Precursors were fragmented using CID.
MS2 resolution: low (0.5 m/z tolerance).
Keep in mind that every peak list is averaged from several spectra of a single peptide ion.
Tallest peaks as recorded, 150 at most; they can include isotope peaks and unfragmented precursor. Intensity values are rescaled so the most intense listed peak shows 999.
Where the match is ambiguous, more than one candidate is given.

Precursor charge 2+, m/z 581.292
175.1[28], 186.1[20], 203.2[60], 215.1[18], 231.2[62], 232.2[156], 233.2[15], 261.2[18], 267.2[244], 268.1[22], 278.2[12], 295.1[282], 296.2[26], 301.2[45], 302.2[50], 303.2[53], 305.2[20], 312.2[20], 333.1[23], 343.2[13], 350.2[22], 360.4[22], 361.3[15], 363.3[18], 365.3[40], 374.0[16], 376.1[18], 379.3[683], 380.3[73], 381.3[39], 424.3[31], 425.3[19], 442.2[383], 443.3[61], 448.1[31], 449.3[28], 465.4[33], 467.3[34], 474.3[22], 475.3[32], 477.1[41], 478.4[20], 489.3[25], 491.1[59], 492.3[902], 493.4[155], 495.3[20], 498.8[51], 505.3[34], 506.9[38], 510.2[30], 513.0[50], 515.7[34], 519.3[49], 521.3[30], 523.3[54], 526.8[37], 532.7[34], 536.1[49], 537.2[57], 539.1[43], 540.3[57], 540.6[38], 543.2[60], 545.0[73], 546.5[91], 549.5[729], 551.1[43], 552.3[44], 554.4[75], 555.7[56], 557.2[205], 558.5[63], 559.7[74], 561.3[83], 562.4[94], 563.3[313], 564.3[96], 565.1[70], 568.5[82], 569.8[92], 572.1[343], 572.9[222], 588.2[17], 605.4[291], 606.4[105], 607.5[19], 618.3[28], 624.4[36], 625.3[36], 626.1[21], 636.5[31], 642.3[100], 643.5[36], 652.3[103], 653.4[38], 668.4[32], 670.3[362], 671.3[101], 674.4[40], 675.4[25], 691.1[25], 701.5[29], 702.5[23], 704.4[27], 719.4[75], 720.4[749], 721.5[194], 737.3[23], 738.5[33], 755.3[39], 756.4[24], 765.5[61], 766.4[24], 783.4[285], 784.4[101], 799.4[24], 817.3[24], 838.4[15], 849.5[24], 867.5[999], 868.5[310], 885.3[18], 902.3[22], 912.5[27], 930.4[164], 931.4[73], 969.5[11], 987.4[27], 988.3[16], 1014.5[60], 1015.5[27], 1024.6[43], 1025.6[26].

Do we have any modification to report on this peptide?
Yes, it carries oxidation on M1.

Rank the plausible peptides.
M[Oxidation]FFDIIFGR
ID confidence: very high, 99%

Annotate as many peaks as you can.
175.1: y1, 232.2: y2, 267.2: a2, 295.1: b2, 379.3: y3, 380.3: y3 isotope, 442.2: b3, 443.3: b3 isotope, 475.3: y4-NH3, 492.3: y4, 493.4: y4 isotope, 557.2: b4, 572.1: prec-H2O^2, 605.4: y5, 606.4: y5 isotope, 642.3: a5, 652.3: b5-H2O, 653.4: b5-H2O isotope, 670.3: b5, 671.3: b5 isotope, 720.4: y6, 721.5: y6 isotope, 783.4: b6, 784.4: b6 isotope, 849.5: y7-H2O, 867.5: y7, 868.5: y7 isotope, 912.5: b7-H2O, 930.4: b7, 931.4: b7 isotope, 969.5: b8-H2O, 987.4: b8, 988.3: b8 isotope, 1014.5: y8, 1015.5: y8 isotope

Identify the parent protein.
Fatty acid synthase subunit alpha (fas2, Q10289), residues 412 to 420.

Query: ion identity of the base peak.
mz=867.5; ion=y7; description=the last 7 residues (FDIIFGR), charge 1+